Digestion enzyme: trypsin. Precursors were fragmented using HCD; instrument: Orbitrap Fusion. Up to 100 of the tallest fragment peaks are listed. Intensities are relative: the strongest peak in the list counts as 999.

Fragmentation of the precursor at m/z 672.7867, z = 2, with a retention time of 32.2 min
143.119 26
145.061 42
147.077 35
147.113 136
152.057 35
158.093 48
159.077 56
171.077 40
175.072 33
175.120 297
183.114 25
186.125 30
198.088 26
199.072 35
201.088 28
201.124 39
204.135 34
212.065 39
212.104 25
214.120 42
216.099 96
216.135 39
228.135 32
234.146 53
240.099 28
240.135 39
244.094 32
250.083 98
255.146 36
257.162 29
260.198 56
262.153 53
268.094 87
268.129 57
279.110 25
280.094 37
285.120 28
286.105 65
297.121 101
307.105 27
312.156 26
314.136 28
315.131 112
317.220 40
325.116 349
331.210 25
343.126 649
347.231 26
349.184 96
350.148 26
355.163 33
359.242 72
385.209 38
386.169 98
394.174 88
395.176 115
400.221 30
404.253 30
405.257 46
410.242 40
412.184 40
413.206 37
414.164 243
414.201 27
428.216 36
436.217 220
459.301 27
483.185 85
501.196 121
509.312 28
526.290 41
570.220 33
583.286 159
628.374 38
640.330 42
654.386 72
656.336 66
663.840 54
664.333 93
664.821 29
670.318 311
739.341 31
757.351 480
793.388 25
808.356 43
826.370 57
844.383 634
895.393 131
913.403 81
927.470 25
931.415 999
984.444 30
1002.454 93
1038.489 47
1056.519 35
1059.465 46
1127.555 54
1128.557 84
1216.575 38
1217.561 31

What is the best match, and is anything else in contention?
[Gln->pyro-Glu]-QSSGASSSSFSSSR
How sure: very high, 99%
Runners-up: n/a

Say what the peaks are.
931.415 [y(9)]; 343.126 [b(4)]; 844.383 [y(8)]; 757.351 [y(7)]; 325.116 [b(4)-18]; 670.318 [y(6)]; 175.120 [y(1)]; 414.164 [b(5)]; 436.217 [y(4)]; 583.286 [y(5)]; 501.196 [b(6)]; 315.131 [a(4)]; 386.169 [a(5)]; 349.184 [y(3)]; 216.099 [internal-SGA]; 1002.454 [y(10)]; 268.094 [b(3)-18]; 483.185 [b(6)-18]; 913.403 [y(9)-18]; 286.105 [b(3)]; 826.370 [y(8)-18]; 159.077 [internal-AS]; 262.153 [y(2)]; 158.093 [y(1)-17]; 1059.465 [y(11)]; 145.061 [internal-SG]; 171.077 [a(2)]; 147.077 [internal-SS-28]; 199.072 [b(2)]; 175.072 [internal-SS]; 570.220 [b(7)-18]; 739.341 [y(7)-18]; 984.444 [y(10)-18]; 198.088 [internal-SGA-18]

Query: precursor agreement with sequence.
Error in ppm: -0.1 (calculated m/z 672.7868).

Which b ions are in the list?
b2, b3, b4, b5 and b6.